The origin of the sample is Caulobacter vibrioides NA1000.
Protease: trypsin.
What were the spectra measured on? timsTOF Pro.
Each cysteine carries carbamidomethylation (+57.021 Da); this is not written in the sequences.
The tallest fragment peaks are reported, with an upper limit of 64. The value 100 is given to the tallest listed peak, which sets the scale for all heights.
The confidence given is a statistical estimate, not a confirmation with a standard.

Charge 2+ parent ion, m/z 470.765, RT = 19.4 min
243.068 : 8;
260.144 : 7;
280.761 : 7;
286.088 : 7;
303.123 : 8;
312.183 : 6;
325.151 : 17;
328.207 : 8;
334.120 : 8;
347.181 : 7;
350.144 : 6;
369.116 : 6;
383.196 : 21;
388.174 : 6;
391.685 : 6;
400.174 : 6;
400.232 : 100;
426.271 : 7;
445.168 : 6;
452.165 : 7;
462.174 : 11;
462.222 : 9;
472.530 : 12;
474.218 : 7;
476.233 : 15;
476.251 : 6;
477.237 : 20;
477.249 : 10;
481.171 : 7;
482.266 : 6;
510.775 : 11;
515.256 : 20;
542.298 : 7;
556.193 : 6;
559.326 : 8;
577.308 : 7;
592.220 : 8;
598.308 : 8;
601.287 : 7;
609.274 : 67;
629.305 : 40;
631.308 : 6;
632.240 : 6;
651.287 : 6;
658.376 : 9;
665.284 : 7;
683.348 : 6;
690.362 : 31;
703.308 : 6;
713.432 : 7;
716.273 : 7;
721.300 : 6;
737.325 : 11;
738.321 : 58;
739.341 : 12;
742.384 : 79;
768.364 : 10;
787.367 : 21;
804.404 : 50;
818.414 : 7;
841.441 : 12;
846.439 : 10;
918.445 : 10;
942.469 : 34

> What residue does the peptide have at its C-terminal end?
Arginine, R.

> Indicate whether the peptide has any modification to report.
No, there is none to report.

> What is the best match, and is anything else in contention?
VVLNDPQR
Conf.: 99%

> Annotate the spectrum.
mz,ion
400.232,y3
426.271,b4
515.256,y4
629.305,y5
742.384,y6
841.441,y7

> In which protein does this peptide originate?
PTS system, N-acetylglucosamine-specific IIBC component (CCNA_00458, A0A0H3C5G3), residues 536 to 543.

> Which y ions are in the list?
y3, y4, y5, y6 and y7.